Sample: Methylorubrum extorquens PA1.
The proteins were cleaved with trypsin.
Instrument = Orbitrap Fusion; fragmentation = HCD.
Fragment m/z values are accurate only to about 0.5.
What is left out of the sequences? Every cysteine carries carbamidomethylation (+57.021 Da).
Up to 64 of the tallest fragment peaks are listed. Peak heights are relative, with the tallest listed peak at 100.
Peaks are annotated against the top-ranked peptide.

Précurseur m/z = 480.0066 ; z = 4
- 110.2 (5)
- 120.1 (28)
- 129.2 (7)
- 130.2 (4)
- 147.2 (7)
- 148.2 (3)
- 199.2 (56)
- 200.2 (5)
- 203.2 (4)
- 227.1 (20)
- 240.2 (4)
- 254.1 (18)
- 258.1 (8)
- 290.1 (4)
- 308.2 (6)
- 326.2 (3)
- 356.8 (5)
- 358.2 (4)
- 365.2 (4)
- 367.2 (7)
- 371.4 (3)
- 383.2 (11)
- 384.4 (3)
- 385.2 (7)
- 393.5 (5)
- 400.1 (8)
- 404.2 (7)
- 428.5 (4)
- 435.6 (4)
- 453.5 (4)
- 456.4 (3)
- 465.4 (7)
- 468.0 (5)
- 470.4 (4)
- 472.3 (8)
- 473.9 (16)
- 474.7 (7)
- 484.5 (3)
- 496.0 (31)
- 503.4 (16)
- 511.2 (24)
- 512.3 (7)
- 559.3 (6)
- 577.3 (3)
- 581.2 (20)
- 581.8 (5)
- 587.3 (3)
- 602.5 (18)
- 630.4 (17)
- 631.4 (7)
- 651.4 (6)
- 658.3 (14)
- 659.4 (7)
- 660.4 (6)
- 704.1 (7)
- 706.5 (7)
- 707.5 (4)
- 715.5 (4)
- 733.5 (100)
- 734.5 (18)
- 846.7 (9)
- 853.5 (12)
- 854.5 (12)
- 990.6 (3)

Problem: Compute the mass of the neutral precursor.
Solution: 1915.997 Da = 4 × (m/z − 1.00728).

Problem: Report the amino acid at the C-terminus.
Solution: K, lysine.

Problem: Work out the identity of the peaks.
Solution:
  110.2 imm. H
  120.1 imm. F
  147.2 y1
  254.1 b2
  258.1 y2-H2O
  358.2 y3-NH3
  365.2 b3-H2O
  383.2 b3
  472.3 y4
  496.0 y8²⁺
  511.2 b4
  512.3 b4 13C
  559.3 y5
  581.2 y10²⁺
  630.4 y11²⁺
  658.3 b5
  659.4 b5 13C
  706.5 y6
  853.5 y7
  990.6 y8

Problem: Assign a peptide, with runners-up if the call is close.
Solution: RPEQFVGIHFFSPVEK
Confidence: 99%
Alternatives: none close

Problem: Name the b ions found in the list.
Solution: b2, b3, b4 and b5.

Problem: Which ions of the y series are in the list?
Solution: y1, y4, y5, y6, y7, y8, y10 and y11.

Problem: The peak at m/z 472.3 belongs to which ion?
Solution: m/z 472.3 is identified as y4, representing the last 4 residues (PVEK), charge 1+.